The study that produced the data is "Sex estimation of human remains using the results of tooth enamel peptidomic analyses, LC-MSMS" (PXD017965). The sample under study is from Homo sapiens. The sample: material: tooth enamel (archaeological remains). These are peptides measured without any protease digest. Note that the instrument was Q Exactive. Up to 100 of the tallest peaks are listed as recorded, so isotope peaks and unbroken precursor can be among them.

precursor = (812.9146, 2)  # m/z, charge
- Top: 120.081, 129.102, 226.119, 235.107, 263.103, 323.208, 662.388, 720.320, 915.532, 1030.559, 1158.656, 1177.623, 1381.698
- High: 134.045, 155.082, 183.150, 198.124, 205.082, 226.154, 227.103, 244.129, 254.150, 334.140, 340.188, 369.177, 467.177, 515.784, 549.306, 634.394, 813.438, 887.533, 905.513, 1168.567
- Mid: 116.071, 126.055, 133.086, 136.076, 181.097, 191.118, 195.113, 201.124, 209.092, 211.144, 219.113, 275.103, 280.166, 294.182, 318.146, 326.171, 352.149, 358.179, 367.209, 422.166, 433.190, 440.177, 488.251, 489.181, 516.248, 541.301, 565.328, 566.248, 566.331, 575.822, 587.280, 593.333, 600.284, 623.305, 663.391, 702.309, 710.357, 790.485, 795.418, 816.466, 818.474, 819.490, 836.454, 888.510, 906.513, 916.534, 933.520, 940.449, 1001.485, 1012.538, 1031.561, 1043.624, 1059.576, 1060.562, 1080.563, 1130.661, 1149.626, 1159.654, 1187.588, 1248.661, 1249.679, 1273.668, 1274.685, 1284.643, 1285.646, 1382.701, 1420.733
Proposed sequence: DKPPKPELPGVDFAD - 99%
Mods: none; Formula: C74H113N17O24; Theoretical neutral mass: 1623.8144 Da; Intensity explained: 47%; Cleavages seen: 9 of 14; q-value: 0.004; Protein: Ameloblastin (AMBN, Q9NP70); Protein positions: 171-185; Taxon: Homo sapiens; Order not shown by the fragments: D1-K2, K5-L8, P9-G10
Identified fragments: 134.045 [y1], 205.082 [y2], 352.149 [y3], 467.177 [y4], 566.248 [y5], 720.320 [y7], 1187.588 [y11], 1284.643 [y12], 1381.698 [y13], 244.129 [b2], 905.513 [b8], 1059.576 [b10], 1158.656 [b11], 1273.668 [b12], 1420.733 [b13], 334.140 [y3-H2O], 702.309 [y7-H2O], 226.119 [b2-H2O], 227.103 [b2-NH3], 549.306 [b5-NH3], 1130.661 [a11], 254.150 [int. PGV], 323.208 [int. KPP], 340.188 [int. PEL], 369.177 [int. PGVD], 516.248 [int. PGVDF], 587.280 [int. PGVDFA], 593.333 [int. PELPGV], 662.388 [int. PPKPEL], 120.081 [immonium F], 663.391 [int. PPKPEL isotope], 906.513 [b8 isotope], 1159.654 [b11 isotope], 1285.646 [y12 isotope], 1382.701 [y13 isotope]